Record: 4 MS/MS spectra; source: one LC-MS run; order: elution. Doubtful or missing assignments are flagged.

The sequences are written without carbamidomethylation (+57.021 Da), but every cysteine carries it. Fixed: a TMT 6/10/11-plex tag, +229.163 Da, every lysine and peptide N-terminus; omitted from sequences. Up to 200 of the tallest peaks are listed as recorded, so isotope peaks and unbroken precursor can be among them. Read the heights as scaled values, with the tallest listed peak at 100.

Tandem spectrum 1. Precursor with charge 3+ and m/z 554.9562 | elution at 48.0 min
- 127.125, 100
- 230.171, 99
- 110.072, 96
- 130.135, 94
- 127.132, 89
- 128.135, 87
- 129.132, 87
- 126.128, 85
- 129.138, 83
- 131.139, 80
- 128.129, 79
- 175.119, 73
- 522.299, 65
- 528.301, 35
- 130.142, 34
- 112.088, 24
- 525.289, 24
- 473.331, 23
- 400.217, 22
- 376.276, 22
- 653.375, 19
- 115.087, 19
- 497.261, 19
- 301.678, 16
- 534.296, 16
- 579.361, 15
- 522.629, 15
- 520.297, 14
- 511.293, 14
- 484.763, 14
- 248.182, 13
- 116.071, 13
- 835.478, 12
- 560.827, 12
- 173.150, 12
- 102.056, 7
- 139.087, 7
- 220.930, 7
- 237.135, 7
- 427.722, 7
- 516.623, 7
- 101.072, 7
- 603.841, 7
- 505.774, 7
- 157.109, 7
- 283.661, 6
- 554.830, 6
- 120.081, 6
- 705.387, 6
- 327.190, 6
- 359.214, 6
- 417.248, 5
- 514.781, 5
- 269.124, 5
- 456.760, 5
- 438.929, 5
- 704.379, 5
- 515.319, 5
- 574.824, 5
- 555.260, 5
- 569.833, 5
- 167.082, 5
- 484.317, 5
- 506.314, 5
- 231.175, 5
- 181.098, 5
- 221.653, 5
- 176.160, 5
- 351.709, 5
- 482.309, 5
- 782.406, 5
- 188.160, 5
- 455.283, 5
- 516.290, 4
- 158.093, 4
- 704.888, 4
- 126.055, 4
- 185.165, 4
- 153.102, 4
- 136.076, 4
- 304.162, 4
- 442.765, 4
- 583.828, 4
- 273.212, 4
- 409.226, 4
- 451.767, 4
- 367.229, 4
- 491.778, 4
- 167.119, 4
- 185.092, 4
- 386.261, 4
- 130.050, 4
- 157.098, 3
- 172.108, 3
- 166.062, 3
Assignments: 175.119 y1 +R, 304.162 y2 +E, 417.248 y3 +L, 653.375 y5 +HV, 327.190 y5^2, 359.214 b1 +E, 301.678 b3^2 +SR, 157.109 y1-18, 158.093 y1-17, 400.217 y3-17, 835.478 y7-98, 603.841 y10-98^2, 456.760 b6-98^2, 525.289 b7-98^2, 574.824 b8-98^2, 522.299 parent-98^3, 101.072 imm(Q), 102.056 imm(E), 110.072 imm(H), 112.088 imm(R-17), 230.171 intact tag, 126.128 reporter, 127.125 reporter, 127.132 reporter, 128.129 reporter, 128.135 reporter, 129.132 reporter, 129.138 reporter, 130.135 reporter, 130.142 reporter, 131.139 reporter, 231.175 intact tag isotope, 522.629 parent-98^3 isotope
Peptide: ESRQS(ph)IHVLER
ID confidence: 95%
Protein match: Oxysterol-binding protein-related protein 6 (Osbpl6, Q8BXR9) | Residues the ladder does not order: S2-R3, Q4-I6, H7-V8

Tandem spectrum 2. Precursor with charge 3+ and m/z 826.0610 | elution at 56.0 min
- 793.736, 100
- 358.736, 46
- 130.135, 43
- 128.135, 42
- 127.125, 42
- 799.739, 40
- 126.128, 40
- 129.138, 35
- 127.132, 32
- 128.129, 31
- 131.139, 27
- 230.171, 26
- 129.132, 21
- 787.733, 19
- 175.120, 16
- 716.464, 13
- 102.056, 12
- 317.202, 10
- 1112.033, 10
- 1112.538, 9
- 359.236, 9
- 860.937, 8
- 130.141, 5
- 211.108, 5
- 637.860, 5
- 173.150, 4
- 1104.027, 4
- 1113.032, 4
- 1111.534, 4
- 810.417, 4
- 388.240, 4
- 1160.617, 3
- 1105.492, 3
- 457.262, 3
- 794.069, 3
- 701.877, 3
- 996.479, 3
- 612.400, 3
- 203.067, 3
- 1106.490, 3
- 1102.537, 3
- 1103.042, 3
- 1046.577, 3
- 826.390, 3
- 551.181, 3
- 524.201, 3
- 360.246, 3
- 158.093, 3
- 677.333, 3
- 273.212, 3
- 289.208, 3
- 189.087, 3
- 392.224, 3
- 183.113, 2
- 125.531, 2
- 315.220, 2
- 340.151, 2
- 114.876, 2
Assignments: 175.120 y1 +R, 315.220 y3^2 +PK, 716.464 y4 +S, 358.736 y4^2, 1046.577 y7 +SQD, 1160.617 y8 +N, 701.877 y10^2 +EL, 317.202 b1 +S, 388.240 b2 +A, 677.333 b5 +SSD, 158.093 y1-17, 612.400 y3-17, 457.262 b3-18, 1105.492 b9-98, 1102.537 b17-98^2, 289.208 a1, 360.246 a2, 102.056 imm(E), 230.171 intact tag, 126.128 reporter, 127.125 reporter, 127.132 reporter, 128.129 reporter, 128.135 reporter, 129.132 reporter, 129.138 reporter, 130.135 reporter, 130.141 reporter, 131.139 reporter, 359.236 y4^2 isotope, 1103.042 b17-98^2 isotope, 1106.490 b9-98 isotope
Peptide: SASSDT(ph)SEELNSQDSPKR
ID confidence: 55%
Could also be: SASSDTS(ph)EELNSQDSPKR, probability 35%; SAS(ph)SDTSEELNSQDSPKR, probability 5%
Too few site-determining ions to place the modification firmly.
Protein match: Na(+)/H(+) exchange regulatory cofactor NHE-RF1 (Nherf1, P70441)

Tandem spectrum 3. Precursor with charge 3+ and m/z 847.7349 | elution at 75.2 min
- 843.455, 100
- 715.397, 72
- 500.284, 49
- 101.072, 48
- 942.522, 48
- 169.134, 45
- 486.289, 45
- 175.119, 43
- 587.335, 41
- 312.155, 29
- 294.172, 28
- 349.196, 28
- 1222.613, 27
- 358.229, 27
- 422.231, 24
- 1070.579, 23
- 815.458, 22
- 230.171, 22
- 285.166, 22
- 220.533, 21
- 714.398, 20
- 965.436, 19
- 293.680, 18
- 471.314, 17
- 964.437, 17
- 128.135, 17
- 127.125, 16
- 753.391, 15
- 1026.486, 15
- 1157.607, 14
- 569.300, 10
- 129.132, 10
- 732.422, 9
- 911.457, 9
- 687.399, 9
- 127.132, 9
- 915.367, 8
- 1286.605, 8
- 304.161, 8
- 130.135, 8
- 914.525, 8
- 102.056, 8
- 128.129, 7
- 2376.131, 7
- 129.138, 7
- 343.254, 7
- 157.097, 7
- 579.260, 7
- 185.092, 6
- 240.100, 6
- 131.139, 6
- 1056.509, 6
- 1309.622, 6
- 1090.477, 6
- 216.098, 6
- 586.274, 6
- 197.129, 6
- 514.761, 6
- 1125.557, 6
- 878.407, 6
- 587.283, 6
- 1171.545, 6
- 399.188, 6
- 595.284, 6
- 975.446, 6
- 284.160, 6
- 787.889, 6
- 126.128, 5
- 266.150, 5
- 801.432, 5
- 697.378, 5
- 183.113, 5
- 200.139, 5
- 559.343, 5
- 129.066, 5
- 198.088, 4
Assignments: 175.119 y1 +R, 304.161 y2 +E, 500.284 y4 +PV, 915.367 y7 +TM(ox)S(ph), 358.229 b1 +Q, 486.289 b2 +Q, 587.335 b3 +T, 715.397 b4 +Q, 843.455 b5 +Q, 942.522 b6 +V, 1070.579 b7 +Q, 1157.607 b8 +S, 569.300 y5-98, 1090.477 y10-98, 595.284 y11-98^2, 1286.605 y12-98, 697.378 b4-18, 559.343 a3, 687.399 a4, 815.458 a5, 914.525 a6, 157.097 int. SP-28, 169.134 int. PV-28, 185.092 int. SP, 197.129 int. PV, 198.088 int. QS-18, 216.098 int. QS, 266.150 int. SPV-18, 284.160 int. SPV, 312.155 int. PVD, 399.188 int. SPVD, 101.072 imm(Q), 102.056 imm(E), 230.171 intact tag, 126.128 reporter, 127.125 reporter, 127.132 reporter, 128.129 reporter, 128.135 reporter, 129.132 reporter, 129.138 reporter, 130.135 reporter, 131.139 reporter
Peptide: QQTQQVQSPVDSATM(ox)S(ph)PVER
ID confidence: 95%
Protein match: RAS protein activator like 2 (Rasal2, E9PW37) | Residues the ladder does not order: P9-A13, T14-S16, P17-V18

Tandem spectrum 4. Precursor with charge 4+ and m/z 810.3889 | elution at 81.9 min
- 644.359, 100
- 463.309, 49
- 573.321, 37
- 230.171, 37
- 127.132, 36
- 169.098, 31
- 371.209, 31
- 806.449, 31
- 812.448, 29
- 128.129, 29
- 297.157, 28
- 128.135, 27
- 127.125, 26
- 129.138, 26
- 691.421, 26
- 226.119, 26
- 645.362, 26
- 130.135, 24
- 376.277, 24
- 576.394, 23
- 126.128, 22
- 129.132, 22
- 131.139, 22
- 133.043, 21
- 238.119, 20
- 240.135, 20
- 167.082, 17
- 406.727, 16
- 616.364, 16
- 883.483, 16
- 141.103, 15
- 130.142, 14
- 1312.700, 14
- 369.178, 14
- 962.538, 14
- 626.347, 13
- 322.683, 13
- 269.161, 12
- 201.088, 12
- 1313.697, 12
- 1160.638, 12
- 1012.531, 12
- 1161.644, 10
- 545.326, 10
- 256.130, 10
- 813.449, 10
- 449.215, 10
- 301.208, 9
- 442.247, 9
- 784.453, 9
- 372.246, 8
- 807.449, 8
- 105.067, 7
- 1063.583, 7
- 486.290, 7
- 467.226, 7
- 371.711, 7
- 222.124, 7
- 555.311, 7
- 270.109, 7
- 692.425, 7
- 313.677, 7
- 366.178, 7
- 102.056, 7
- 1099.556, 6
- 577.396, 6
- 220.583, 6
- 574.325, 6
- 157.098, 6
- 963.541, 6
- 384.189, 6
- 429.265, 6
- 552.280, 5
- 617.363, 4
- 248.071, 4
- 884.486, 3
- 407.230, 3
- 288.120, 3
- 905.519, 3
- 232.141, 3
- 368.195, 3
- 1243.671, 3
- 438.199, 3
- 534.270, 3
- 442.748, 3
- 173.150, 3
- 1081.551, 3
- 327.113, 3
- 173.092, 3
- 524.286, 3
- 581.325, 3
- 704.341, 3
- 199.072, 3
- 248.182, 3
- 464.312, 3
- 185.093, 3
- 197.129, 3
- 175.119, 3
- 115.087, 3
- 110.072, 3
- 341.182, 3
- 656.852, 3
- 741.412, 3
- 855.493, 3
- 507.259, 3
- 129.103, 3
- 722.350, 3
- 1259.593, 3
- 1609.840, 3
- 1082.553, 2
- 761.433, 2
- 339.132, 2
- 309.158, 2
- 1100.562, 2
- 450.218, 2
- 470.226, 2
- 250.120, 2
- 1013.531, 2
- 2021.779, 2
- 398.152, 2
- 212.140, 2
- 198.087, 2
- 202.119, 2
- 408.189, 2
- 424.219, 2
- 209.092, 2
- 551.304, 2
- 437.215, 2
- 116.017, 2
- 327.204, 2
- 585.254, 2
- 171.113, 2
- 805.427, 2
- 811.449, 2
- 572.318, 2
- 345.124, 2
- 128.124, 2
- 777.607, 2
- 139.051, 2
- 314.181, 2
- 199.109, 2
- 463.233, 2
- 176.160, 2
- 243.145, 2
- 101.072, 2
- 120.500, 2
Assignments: 376.277 y1 +K, 463.309 y2 +S, 576.394 y3 +L, 691.421 y4 +D, 806.449 y5 +D, 905.519 y6 +V, 962.538 y7 +G, 1063.583 y8 +T, 1160.638 y9 +P, 301.208 b1 +A, 372.246 b2 +A, 429.265 b3 +G, 486.290 b4 +G, 573.321 b5 +S, 644.359 b6 +A, 741.412 b7 +P, 812.448 b8 +A, 883.483 b9 +A, 1012.531 b10 +E, 1099.556 b11 +S, 1259.593 b12 +C, 1243.671 y10-98, 555.311 b5-18, 626.347 b6-18, 1081.551 b11-18, 545.326 a5, 616.364 a6, 784.453 a8, 855.493 a9, 129.103 int. GV-28, 141.103 int. AP-28, 157.098 int. GV, 167.082 int. PS-18, 169.098 int. AP, 171.113 int. PT-28, 173.092 int. AE-28, 185.093 int. PS, 199.109 int. PT, 201.088 int. AE, 226.119 int. PAG, 238.119 int. SAP-18, 240.135 int. APA, 248.071 int. SC, 256.130 int. SAP, 270.109 int. AES-18, 288.120 int. AES, 297.157 int. APAG, 327.113 int. SCP-18, 345.124 int. SCP, 369.178 int. PAAE, 384.189 int. PAGAS, 424.219 int. PSAPA, 470.226 int. PTGVD, 585.254 int. PTGVDD, 102.056 imm(E), 133.043 imm(C(cam)), 230.171 intact tag, 126.128 reporter, 127.125 reporter, 127.132 reporter, 128.124 reporter, 128.129 reporter, 128.135 reporter, 129.132 reporter, 129.138 reporter, 130.135 reporter, 130.142 reporter, 131.139 reporter, 464.312 y2 isotope, 574.325 b5 isotope, 577.396 y3 isotope, 617.363 a6 isotope, 645.362 b6 isotope, 692.425 y4 isotope, 807.449 y5 isotope, 813.449 b8 isotope, 884.486 b9 isotope, 963.541 y7 isotope, 1013.531 b10 isotope, 1082.553 b11-18 isotope, 1100.562 b11 isotope, 1161.644 y9 isotope
Peptide: AAGGSAPAAESCPSAPAGAST(ph)PTGVDDLSK
ID confidence: 70%
Could also be: AAGGSAPAAESCPSAPAGAS(ph)TPTGVDDLSK, probability 15%; AAGGSAPAAESCPS(ph)APAGASTPTGVDDLSK, probability 10%
Too few site-determining ions to place the modification firmly.
Protein match: Coiled-coil domain-containing protein 85A (Ccdc85a, Q5SP85)

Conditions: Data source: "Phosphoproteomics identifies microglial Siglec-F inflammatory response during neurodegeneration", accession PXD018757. Species sampled: Mus musculus. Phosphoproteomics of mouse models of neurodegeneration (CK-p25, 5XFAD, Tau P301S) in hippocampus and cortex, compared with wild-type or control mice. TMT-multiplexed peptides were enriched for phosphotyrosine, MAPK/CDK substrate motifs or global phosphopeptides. Urea lysis, trypsin digestion, TMT 6/10-plex labelling, pTyr IP plus IMAC, pSer/pThr motif IP, high-pH fractionation, Fe-NTA; nanoLC-MS/MS on Q Exactive Plus/HF-X Orbitrap, HCD. Protease for the digest: trypsin. Fragmentation was done with HCD.